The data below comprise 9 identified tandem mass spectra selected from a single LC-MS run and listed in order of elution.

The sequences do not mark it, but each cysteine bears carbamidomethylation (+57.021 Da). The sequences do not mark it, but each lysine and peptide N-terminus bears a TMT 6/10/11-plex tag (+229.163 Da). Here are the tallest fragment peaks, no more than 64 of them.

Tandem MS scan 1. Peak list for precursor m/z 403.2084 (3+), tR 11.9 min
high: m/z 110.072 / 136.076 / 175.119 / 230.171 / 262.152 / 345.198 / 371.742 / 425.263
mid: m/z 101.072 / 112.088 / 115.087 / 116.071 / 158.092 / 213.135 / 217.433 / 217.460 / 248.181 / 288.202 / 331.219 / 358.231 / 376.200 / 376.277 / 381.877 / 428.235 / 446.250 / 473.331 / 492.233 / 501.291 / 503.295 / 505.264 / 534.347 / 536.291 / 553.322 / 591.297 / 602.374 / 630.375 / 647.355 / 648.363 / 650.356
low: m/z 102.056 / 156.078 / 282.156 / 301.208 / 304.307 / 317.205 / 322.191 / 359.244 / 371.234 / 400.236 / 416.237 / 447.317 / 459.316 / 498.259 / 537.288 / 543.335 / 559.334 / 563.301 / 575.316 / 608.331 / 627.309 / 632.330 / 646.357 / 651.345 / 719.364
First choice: DM[Oxidation]YQHLR
Confidence: 99%
Modifications: oxidation on M2; Molecular formula: C49[13C]4H83N14[15N]O15S; Error: +1.3 ppm; Matched intensity: 51%; Measured neutral mass: 1206.603 Da
Identified fragments: 175.119: y1, 136.076: Y immonium, 110.072: H immonium, 230.171: whole tag, 425.263: y3, 345.198: b1, 158.092: y1-NH3, 492.233: b2, 288.202: y2, 428.235: b2-CH4SO, 536.291: y4-NH3, 101.072: Q immonium, 112.088: R-NH3 immonium, 381.877: parent-CH4SO 3+, 553.322: y4, 591.297: b3-CH4SO, 213.135: y3 2+, 317.205: a1, 627.309: a3

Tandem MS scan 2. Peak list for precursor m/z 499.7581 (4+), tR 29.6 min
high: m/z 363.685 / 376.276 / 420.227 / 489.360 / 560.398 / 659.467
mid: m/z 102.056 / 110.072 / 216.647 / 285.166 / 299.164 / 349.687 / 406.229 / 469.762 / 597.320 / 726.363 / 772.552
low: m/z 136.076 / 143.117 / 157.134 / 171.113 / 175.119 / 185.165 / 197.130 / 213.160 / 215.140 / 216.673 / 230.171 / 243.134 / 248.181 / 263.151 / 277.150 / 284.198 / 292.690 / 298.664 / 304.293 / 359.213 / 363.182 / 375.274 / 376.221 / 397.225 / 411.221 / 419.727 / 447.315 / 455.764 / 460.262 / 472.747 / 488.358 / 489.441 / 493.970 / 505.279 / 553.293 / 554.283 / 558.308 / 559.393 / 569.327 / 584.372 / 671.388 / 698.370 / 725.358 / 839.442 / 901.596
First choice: AAADLM[Oxidation]AYCEAHAK
Confidence: 90%
Modifications: oxidation on M6; Molecular formula: C80[13C]8H140N20[15N]2O26S2; Error: +3.7 ppm; Matched intensity: 14%; Measured neutral mass: 1995.003 Da
Identified fragments: 376.276: y1, 102.056: E immonium, 110.072: H immonium, 230.171: whole tag, 558.308: b4, 136.076: Y immonium, 671.388: b5, 447.315: y2, 554.283: y7 2+, 584.372: y3, 472.747: y6 2+, 292.690: y3 2+
Likely interfering peptide: ETHEIVALK/3 at m/z 499.97, with 460.262: b2, 489.360: y2, 560.398: y3, 597.320: b3, 659.467: y4, 726.363: b4, 772.552: y5, 839.442: b5, 901.596: y6

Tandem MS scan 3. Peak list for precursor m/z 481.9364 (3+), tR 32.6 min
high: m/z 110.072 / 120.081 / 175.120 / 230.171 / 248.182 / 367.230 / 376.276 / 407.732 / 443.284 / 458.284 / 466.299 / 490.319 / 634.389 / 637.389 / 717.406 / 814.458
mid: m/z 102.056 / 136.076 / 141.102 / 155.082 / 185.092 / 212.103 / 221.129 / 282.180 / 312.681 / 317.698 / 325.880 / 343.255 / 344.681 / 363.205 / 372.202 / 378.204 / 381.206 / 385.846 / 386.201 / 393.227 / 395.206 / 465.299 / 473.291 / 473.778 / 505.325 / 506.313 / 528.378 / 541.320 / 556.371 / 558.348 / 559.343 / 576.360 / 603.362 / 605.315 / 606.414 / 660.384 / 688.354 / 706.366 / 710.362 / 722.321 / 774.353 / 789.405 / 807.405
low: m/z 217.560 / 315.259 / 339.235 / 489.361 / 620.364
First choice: IDM[Oxidation]TTFNK
Confidence: 99%
Modifications: oxidation on M3; Molecular formula: C58[13C]8H108N12[15N]2O19S; Error: +2.0 ppm; Matched intensity: 37%; Measured neutral mass: 1442.787 Da
Identified fragments: 120.081: F immonium, 230.171: whole tag, 490.319: y2, 376.276: y1, 637.389: y3, 458.284: b2, 605.315: b3, 473.291: y2-NH3, 343.255: b1, 789.405: b5-H2O, 541.320: b3-CH4SO, 706.366: b4, 688.354: b4-H2O, 807.405: b5, 620.364: y3-NH3, 315.259: a1

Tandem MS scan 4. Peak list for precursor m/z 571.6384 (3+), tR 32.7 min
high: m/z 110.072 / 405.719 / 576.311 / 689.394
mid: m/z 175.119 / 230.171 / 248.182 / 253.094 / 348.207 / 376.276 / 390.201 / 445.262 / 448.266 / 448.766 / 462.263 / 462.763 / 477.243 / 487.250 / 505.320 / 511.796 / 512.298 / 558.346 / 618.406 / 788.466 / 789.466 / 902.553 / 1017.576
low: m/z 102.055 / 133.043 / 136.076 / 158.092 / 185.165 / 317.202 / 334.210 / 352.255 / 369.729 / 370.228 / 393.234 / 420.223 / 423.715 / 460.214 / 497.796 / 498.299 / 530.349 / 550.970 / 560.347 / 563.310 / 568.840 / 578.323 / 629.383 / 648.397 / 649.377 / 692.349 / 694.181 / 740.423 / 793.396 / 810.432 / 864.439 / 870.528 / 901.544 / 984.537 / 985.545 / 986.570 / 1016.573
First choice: TTMETACALEK
Confidence: 90%
Modifications: only the fixed ones; Molecular formula: C66[13C]8H127N15[15N]2O24S2; Error: +2.5 ppm; Matched intensity: 11%; Measured neutral mass: 1711.893 Da
Identified fragments: 376.276: y1, 230.171: whole tag, 505.320: y2, 618.406: y3, 692.349: b4, 864.439: b6, 793.396: b5, 133.043: C(cam) immonium, 102.055: E immonium, 563.310: b3
Likely interfering peptide: SQIHDIVLVGGSTR/3 at m/z 571.00, with 175.119: y1, 420.223: y4, 445.262: b2, 477.243: y5, 558.346: b3, 576.311: y6, 689.394: y7, 788.466: y8, 810.432: b5, 901.544: y9, 1016.573: y10

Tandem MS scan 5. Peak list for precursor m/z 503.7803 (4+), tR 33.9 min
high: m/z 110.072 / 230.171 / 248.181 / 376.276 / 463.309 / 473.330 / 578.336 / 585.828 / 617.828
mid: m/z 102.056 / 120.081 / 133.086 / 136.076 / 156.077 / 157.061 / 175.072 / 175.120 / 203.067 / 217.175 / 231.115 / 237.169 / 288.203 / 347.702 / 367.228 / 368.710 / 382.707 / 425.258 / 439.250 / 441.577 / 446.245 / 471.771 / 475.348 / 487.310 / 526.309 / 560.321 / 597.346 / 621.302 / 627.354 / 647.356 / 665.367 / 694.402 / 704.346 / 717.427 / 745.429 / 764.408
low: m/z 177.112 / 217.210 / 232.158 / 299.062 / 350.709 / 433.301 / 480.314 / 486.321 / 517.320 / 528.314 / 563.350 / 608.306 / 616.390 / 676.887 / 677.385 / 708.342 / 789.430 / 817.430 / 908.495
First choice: HLM[Oxidation]HLELDISDSK
Confidence: 99%
Modifications: oxidation on M3; Molecular formula: C82[13C]8H148N20[15N]2O27S; Error: +5.3 ppm; Matched intensity: 51%; Measured neutral mass: 2011.092 Da
Identified fragments: 617.828: b8 2+, 376.276: y1, 463.309: y2, 578.336: y3, 110.072: H immonium, 230.171: whole tag, 382.707: b4 2+, 560.321: y3-H2O, 665.367: y4, 439.250: b5 2+, 102.056: E immonium, 647.356: y4-H2O, 203.067: SD internal, 175.072: SD-CO internal, 627.354: b3, 764.408: b4, 367.228: b1, 232.158: y2 2+, 563.350: b3-CH4SO, 480.314: b2

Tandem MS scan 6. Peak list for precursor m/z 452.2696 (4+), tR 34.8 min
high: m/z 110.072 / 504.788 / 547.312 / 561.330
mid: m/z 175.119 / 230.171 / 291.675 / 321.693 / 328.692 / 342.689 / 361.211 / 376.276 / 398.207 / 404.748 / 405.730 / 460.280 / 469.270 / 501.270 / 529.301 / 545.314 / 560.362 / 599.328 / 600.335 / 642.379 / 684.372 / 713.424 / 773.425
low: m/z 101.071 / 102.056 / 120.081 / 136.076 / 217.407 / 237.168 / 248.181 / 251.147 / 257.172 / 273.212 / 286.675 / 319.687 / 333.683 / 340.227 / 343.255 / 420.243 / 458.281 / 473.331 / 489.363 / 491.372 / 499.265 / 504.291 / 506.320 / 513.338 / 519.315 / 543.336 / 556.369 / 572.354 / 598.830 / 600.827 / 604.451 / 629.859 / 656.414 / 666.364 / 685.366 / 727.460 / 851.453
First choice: EVPEGPIPPSTPK
Confidence: 85%
Modifications: only the fixed ones; Molecular formula: C77[13C]8H138N16[15N]2O24; Error: +8.4 ppm; Matched intensity: 11%; Measured neutral mass: 1805.049 Da
Identified fragments: 376.276: y1, 230.171: whole tag, 684.372: b4, 473.331: y2, 458.281: b2, 556.369: y3-H2O, 666.364: b4-H2O, 237.168: y2 2+, 102.056: E immonium

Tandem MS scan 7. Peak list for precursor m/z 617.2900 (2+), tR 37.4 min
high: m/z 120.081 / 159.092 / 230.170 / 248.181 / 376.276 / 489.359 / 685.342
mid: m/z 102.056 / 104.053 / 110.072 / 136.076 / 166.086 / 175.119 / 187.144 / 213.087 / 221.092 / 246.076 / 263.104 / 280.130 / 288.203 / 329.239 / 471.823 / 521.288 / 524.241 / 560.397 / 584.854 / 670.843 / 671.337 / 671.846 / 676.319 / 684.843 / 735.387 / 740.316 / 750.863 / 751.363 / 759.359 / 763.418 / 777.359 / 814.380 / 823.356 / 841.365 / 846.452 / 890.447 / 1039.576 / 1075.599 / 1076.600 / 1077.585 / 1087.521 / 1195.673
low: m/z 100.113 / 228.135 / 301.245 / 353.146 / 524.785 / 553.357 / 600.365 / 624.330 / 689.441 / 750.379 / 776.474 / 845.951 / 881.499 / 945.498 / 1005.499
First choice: M[Oxidation]M[Oxidation]SETLNF
Confidence: 99%
Modifications: oxidation on M1 and oxidation on M2; Molecular formula: C49[13C]4H85N10[15N]O18S2; Error: +2.8 ppm; Matched intensity: 30%; Measured neutral mass: 1232.565 Da
Identified fragments: 120.081: F immonium, 230.170: whole tag, 841.365: b5, 263.104: y2-NH3, 166.086: y1, 823.356: b5-H2O, 740.316: b4, 102.056: E immonium, 280.130: y2, 676.319: b4-CH4SO, 104.053: M immonium, 890.447: b6-CH4SO, 524.241: b2

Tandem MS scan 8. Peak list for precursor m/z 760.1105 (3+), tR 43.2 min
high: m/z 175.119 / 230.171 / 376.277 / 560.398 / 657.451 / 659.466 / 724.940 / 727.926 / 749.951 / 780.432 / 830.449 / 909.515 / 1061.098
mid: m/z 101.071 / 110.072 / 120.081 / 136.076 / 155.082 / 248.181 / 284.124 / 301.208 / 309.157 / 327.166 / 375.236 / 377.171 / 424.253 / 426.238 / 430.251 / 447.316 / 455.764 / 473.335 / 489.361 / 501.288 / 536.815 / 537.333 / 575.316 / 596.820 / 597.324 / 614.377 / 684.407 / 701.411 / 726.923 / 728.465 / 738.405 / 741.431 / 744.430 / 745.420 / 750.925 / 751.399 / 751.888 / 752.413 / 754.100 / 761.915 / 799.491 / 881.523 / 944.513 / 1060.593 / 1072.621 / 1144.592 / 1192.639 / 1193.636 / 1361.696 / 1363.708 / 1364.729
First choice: AEALSEPLTKPFCK
Confidence: 99%
Modifications: only the fixed ones; Molecular formula: C95[13C]12H175N20[15N]3O28S; Error: +3.7 ppm; Matched intensity: 33%; Measured neutral mass: 2277.310 Da
Identified fragments: 230.171: whole tag, 376.277: y1, 780.432: y4, 724.940: y8 2+, 749.951: b10 2+, 830.449: b6, 120.081: F immonium, 741.431: b10-NH3 2+, 430.251: b2, 754.100: parent-H2O 3+, 301.208: b1, 614.377: b4, 501.288: b3, 701.411: b5

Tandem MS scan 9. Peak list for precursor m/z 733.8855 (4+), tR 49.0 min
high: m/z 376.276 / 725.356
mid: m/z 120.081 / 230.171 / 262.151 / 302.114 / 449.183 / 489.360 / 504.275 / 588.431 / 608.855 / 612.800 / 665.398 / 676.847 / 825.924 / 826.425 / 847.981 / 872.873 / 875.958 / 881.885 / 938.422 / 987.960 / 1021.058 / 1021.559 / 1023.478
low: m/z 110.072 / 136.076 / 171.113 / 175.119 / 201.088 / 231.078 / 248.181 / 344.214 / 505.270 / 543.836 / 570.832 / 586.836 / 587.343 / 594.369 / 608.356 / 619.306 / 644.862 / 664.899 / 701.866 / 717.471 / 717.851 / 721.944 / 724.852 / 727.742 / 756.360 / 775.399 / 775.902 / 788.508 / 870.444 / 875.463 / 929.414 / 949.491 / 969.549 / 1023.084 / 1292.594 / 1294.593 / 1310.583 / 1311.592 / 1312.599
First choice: LASGFGEDADGHCDTIVAVAEVIK
Confidence: 90%
Modifications: only the fixed ones; Molecular formula: C122[13C]8H208N30[15N]2O42S; Error: +2.6 ppm; Matched intensity: 32%; Measured neutral mass: 2931.513 Da
Identified fragments: 376.276: y1, 120.081: F immonium, 489.360: y2, 230.171: whole tag, 938.422: b16 2+, 881.885: b15 2+, 1023.478: b18 2+, 987.960: b17 2+, 588.431: y3, 872.873: b15-H2O 2+, 717.471: y4, 110.072: H immonium, 788.508: y5, 929.414: b16-H2O 2+

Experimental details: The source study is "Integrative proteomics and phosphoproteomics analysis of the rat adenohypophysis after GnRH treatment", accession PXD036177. Source species: Rattus norvegicus. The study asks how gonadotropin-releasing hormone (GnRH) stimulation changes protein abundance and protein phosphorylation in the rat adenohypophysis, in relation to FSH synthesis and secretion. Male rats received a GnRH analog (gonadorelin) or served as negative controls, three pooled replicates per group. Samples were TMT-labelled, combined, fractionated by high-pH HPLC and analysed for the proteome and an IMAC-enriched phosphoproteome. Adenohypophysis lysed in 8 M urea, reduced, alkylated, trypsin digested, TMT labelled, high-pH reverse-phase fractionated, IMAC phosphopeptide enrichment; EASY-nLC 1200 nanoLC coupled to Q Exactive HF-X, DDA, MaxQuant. Experimental condition: material: adenohypophysis; multiplexed conditions: negative control and GnRH (gonadorelin) treated. The proteins had been digested by trypsin. The peptide ions were fragmented by HCD.